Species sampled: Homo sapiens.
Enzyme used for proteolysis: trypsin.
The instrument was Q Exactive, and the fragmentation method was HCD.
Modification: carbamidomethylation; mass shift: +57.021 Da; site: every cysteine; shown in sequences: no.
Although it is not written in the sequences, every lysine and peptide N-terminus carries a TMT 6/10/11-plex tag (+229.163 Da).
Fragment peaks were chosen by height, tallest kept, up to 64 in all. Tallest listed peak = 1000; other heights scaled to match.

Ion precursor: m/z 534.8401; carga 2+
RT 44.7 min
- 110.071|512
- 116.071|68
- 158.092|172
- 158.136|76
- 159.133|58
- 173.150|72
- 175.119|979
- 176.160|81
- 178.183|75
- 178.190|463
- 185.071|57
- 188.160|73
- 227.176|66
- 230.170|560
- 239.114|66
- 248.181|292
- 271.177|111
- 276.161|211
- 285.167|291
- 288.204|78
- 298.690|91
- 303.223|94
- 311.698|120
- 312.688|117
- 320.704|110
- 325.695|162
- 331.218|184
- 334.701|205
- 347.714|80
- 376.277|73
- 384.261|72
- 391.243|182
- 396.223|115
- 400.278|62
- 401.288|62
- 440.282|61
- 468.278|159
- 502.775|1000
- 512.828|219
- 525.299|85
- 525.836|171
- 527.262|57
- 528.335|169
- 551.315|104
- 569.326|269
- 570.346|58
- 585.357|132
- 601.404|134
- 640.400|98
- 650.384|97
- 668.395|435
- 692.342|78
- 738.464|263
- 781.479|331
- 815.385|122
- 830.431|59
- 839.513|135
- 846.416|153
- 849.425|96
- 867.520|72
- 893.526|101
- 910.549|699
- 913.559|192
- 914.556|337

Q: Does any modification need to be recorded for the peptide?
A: None.

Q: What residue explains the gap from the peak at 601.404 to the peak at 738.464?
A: A residue mass of 137.059, that of histidine (H), matches the observed gap of 137.060.

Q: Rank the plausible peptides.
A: THTVLLR - confident, 99%

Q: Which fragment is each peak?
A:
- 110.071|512 imm H
- 116.071|68 none
- 158.092|172 y1-17
- 158.136|76 none
- 159.133|58 none
- 173.150|72 none
- 175.119|979 y1
- 176.160|81 none
- 178.183|75 none
- 178.190|463 none
- 185.071|57 none
- 188.160|73 none
- 227.176|66 internal-LL
- 230.170|560 tag ion
- 239.114|66 internal-HT
- 248.181|292 none
- 271.177|111 y2-17
- 276.161|211 none
- 285.167|291 none
- 288.204|78 y2
- 298.690|91 none
- 303.223|94 a1
- 311.698|120 none
- 312.688|117 none
- 320.704|110 none
- 325.695|162 b4-18(2+)
- 331.218|184 b1
- 334.701|205 b4(2+)
- 347.714|80 none
- 376.277|73 none
- 384.261|72 y3-17
- 391.243|182 b5(2+)
- 396.223|115 none
- 400.278|62 none
- 401.288|62 y3
- 440.282|61 a2
- 468.278|159 b2
- 502.775|1000 none
- 512.828|219 none
- 525.299|85 none
- 525.836|171 prec-18(2+)
- 527.262|57 none
- 528.335|169 none
- 551.315|104 b3-18
- 569.326|269 b3
- 570.346|58 none
- 585.357|132 none
- 601.404|134 y5
- 640.400|98 a4
- 650.384|97 b4-18
- 668.395|435 b4
- 692.342|78 none
- 738.464|263 y6
- 781.479|331 b5
- 815.385|122 none
- 830.431|59 none
- 839.513|135 none
- 846.416|153 none
- 849.425|96 none
- 867.520|72 none
- 893.526|101 none
- 910.549|699 none
- 913.559|192 none
- 914.556|337 none

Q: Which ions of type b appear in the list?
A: b1, b2, b3, b4 and b5.

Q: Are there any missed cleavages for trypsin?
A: Zero.